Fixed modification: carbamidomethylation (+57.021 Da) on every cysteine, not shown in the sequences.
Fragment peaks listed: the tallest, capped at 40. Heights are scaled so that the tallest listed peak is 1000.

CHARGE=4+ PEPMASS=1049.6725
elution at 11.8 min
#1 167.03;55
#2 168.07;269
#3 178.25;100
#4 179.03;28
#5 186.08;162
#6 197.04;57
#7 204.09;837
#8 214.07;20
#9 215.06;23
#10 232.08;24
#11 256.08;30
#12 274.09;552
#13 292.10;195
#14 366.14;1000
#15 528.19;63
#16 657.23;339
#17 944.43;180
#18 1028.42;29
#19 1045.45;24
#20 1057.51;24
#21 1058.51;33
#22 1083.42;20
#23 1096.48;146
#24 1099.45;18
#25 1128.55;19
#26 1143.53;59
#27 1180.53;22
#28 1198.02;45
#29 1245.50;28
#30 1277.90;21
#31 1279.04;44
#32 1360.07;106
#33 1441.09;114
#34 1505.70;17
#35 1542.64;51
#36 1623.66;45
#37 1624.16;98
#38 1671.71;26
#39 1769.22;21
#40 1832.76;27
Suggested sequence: unassigned

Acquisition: The biological source of the sample is Homo sapiens. Proteins were cut into peptides with trypsin. Peptides were fragmented with HCD and the spectra were recorded on Orbitrap Fusion Lumos.